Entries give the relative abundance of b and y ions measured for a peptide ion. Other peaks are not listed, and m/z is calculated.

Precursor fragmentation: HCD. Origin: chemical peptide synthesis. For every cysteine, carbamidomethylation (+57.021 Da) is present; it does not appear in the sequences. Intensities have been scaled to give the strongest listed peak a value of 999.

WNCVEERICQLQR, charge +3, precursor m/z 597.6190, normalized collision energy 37
* (175.119,480) [y1]
* (301.130,90) [b2]
* (303.178,110) [y2]
* (409.221,30) [y6^2]
* (416.262,80) [y3]
* (487.272,210) [y7^2]
* (544.320,70) [y4]
* (551.793,599) [y8^2]
* (616.314,500) [y9^2]
* (665.848,480) [y10^2]
* (704.351,220) [y5]
* (745.864,779) [y11^2]
* (802.885,999) [y12^2]
* (808.869,40) [b12^2]
* (817.435,160) [y6]

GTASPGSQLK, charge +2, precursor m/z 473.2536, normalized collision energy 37
* (147.113,569) [y1]
* (159.076,549) [b2]
* (230.114,60) [b3]
* (260.197,150) [y2]
* (315.184,509) [y6^2]
* (317.146,60) [b4]
* (388.255,40) [y3]
* (475.287,130) [y4]
* (532.309,460) [y5]
* (629.362,999) [y6]
* (716.394,190) [y7]
* (787.431,50) [y8]

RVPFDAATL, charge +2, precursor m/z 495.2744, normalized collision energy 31
* (132.102,270) [y1]
* (233.150,609) [y2]
* (256.177,100) [b2]
* (308.166,40) [b5^2]
* (343.685,140) [b6^2]
* (379.203,50) [b7^2]
* (429.727,190) [b8^2]
* (500.298,50) [b4]
* (615.325,519) [b5]
* (686.362,589) [b6]
* (757.399,999) [b7]
* (858.447,230) [b8]